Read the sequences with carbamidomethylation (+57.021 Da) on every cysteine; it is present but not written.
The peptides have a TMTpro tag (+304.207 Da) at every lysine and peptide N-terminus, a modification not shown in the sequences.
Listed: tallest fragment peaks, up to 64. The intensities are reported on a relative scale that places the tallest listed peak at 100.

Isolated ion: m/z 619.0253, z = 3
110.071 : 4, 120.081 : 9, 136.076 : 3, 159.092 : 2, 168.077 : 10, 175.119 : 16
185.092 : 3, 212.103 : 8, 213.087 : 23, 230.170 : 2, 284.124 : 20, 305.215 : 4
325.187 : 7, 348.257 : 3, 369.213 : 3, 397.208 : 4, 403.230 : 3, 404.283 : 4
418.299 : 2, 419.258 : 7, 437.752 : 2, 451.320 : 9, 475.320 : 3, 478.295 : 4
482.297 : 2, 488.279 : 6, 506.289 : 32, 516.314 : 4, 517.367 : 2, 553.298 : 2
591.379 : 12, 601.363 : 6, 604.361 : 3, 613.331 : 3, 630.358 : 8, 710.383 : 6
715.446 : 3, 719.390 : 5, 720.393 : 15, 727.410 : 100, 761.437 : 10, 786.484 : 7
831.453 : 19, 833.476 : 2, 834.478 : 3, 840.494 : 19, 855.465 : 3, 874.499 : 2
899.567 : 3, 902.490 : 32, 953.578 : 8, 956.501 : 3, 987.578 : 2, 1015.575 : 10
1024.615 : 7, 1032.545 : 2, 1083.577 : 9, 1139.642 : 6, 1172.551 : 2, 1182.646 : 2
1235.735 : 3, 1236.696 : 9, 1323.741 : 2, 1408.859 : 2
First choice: NSLPDALLPNLLDR
Est. probability: 0.99
PTMs: only the fixed ones; Formula: C76[13C]7H140N20[15N]2O25; Theoretical neutral mass: 1854.0536 Da; Mass error: +0.3 ppm; Share of listed intensity explained: 74%; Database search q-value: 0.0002; Observed mass: 1854.054 Da
Peak assignments:
175.12: y1
185.09: internal-PD-CO
212.10: internal-PN
213.09: internal-PD
284.12: internal-PDA
305.22: cleaved tag
325.19: internal-LPN
397.21: internal-LPDA
403.23: y3
419.26: b1
478.30: a2
488.28: b2-H2O
506.29: b2
516.31: y4
553.30: internal-PNLLD
591.38: a3
601.36: b3-H2O
613.33: y5-NH3
630.36: y5
710.38: y6-NH3
727.41: y6
831.45: b5
840.49: y7
874.50: a6
902.49: b6
953.58: y8
987.58: a7
1015.58: b7
1024.62: y9
1139.64: y10
1236.70: y11

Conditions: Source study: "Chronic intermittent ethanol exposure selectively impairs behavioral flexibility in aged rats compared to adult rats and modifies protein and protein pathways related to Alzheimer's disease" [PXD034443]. The specimen is from Rattus norvegicus. Proteins were cut into peptides with trypsin. For these measurements the instrument was Q Exactive HF.